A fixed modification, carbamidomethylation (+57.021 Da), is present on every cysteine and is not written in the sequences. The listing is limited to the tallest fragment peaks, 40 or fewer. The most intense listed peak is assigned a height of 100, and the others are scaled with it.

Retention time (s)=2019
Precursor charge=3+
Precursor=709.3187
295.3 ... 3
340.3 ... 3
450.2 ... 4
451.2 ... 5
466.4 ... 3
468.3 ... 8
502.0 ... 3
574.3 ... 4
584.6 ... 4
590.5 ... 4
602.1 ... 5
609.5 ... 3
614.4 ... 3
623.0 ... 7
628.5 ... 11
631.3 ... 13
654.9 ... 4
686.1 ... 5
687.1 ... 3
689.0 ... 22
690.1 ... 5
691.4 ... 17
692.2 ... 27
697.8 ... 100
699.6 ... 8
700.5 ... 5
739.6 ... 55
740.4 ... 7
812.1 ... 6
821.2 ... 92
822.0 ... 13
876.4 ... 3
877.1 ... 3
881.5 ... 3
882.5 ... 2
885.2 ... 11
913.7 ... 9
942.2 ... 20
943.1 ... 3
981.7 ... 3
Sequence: ENGGQYTCE[+14.0157]AATQGAPSDKK [very low, 35%]
Neutral mass: 2124.934 Da
Assigned peaks:
574.3: y5
466.4: y9^2+
502.0: y10^2+
689.0: y13^2+
739.6: y14^2+
821.2: y15^2+
885.2: y16^2+
913.7: y17^2+
942.2: y18^2+
468.3: b5-H2O
631.3: b6-H2O
628.5: y18^3+ or y6-NH3

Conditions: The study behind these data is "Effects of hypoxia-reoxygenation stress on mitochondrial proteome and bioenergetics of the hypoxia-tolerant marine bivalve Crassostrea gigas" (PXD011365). Source organism: Magallana gigas. Sample details: material: gill mitochondria; extract: phosphoprotein-enriched mitochondrial proteins. The digest was prepared with trypsin. Fragmentation: CID. Expect fragment mass errors of up to 0.5 m/z.